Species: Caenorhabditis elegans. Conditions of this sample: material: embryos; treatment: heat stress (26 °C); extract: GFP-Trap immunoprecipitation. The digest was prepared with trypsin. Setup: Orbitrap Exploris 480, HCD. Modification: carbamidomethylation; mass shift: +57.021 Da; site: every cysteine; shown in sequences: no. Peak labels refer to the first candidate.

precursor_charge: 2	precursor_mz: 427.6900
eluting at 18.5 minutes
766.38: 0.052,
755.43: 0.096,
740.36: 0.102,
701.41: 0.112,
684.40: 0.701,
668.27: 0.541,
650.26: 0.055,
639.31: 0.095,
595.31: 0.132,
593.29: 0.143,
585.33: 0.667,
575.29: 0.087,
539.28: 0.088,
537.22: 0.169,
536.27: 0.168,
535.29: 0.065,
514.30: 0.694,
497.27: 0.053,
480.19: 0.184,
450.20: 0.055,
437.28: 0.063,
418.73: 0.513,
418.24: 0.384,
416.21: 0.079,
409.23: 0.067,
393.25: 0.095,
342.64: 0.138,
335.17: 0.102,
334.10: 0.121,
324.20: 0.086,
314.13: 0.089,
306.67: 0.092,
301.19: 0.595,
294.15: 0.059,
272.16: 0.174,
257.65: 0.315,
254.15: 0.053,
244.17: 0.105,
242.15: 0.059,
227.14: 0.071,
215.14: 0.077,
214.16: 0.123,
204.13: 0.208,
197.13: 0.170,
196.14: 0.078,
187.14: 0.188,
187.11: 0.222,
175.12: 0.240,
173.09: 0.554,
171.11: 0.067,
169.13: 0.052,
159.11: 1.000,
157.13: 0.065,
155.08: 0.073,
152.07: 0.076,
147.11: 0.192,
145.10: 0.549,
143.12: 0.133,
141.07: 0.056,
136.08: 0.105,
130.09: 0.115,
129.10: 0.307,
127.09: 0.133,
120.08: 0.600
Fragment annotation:
mz,ion
147.11,y1 +K
204.13,y2 +G
335.17,y3 +M
450.20,y4 +D
537.22,y5 +S
668.27,y6 +M
187.11,b2 +SV
129.10,y1-H2O
130.09,y1-NH3
650.26,y6-H2O
159.11,a2
334.10,internal-MSD
Match: SVMSDMGK, 99%
PTMs: none; Formula: C33H59N9O13S2; Precursor error: -2.3 ppm; Cleavages seen: 6 of 7; Source protein: Argonaute protein wago-1 (wago-1, Q21770); Position in protein: 509-516; Residues whose order the peaks leave open: S1-V2